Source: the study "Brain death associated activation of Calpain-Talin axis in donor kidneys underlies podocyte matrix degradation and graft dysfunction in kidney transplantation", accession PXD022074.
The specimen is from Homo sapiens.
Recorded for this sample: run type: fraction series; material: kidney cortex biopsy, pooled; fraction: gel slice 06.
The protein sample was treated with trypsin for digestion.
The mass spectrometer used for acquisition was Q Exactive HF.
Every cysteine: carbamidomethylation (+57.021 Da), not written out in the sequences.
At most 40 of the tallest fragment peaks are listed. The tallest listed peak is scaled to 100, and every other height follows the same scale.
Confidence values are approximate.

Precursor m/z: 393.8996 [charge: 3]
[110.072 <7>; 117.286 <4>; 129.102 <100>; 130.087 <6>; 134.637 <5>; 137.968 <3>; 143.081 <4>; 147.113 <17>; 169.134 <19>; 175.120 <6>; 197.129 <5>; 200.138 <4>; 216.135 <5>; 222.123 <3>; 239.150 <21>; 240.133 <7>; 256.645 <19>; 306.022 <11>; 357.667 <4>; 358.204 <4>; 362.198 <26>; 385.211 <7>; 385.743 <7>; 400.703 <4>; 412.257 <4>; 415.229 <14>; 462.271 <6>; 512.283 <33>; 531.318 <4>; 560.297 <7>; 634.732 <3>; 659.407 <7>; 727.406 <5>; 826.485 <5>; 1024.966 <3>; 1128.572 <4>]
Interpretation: QKPVSKPGPNK (confident)
Modified residues: none
Formula: C52H90N16O15
Calculated mass: 1178.6772 Da
Error: -0.2 ppm
Protein match: Leucine zipper protein 1 (LUZP1, Q86V48)
Residues: 781-791
Taxon: Homo sapiens
Observed mass: 1178.677 Da
Residues whose order the peaks leave open: Q1-K2, S5-K6, P9-N10
Peak labels: 129.102: y1-H2O | 130.087: y1-NH3 | 147.113: y1 | 239.150: b2-H2O | 240.133: b2-NH3 | 256.645: y5++ | 358.204: y3 | 412.257: int(KPVS) | 415.229: y4 | 462.271: y9++ | 512.283: y5 | 727.406: y7 | 826.485: y8